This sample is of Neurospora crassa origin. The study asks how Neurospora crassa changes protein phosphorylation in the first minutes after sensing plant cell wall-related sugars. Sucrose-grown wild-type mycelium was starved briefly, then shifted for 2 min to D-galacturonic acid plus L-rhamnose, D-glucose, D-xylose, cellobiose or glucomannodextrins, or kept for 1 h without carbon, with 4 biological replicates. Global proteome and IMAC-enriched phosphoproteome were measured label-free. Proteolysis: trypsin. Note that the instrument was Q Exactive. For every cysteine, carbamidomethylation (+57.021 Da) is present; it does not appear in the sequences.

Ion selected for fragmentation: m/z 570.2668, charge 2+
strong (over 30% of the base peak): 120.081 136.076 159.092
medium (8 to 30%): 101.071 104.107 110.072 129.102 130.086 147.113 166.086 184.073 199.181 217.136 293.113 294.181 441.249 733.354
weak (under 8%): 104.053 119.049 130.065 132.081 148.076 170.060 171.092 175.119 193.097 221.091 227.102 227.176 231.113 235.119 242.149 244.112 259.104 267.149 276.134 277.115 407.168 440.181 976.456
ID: YGWYEFFK
Confidence: firm
Chemical formula: C60H70N10O13; Intensity explained: 63%; Bonds covered: 6 of 7; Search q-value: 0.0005; Protein match: Mitochondrial phosphate carrier protein 2 (NCU07465, V5IPW8); Protein's organism: Neurospora crassa; Stretches of unproven order: Y4-E5
Peaks accounted for: imm Y (136.08) | imm F (120.08) | imm W (159.09) | y1 (147.11) | y1-H2O (129.10) | y2 (294.18) | y3 (441.25) | int(YE) (293.11) | y1-NH3 (130.09) | y5 (733.35) | int(YEF) (440.18) | b3 (407.17) | a2 (193.10) | b2 (221.09) | y7 (976.46)